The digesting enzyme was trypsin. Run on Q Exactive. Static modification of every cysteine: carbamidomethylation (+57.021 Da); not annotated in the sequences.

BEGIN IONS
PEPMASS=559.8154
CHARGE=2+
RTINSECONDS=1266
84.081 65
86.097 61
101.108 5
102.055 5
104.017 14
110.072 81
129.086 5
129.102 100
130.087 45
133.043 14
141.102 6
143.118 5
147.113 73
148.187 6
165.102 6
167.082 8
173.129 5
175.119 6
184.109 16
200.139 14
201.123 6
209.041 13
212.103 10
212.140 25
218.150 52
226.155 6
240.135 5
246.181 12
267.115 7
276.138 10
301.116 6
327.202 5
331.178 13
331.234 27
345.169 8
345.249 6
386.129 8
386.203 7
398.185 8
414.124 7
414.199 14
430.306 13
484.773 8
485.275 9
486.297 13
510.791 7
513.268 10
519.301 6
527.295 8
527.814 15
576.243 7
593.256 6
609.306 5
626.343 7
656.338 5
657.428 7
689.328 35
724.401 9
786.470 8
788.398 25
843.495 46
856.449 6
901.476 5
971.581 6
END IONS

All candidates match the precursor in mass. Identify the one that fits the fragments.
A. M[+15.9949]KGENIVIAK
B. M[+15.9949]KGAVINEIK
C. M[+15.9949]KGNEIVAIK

M[+15.9949]KGENIVIAK, option A.

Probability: 99%
Labelled peaks: 84.081 -> K-17 immonium, 86.097 -> L/I immonium, 101.108 -> K immonium, 102.055 -> E immonium, 129.102 -> y1-18, 130.087 -> y1-17, 147.113 -> y1, 200.139 -> y2-18, 201.123 -> y2-17, 212.140 -> b2-64, 218.150 -> y2, 276.138 -> b2, 301.116 -> int GEN, 327.202 -> int NIV, 331.234 -> y3, 345.169 -> b6(2+), 414.199 -> int GENI, 430.306 -> y4, 486.297 -> y9(2+), 527.814 -> p-64(2+), 576.243 -> b5, 657.428 -> y6, 689.328 -> b6, 724.401 -> b7-64, 786.470 -> y7, 788.398 -> b7, 843.495 -> y8, 901.476 -> b8, 971.581 -> y9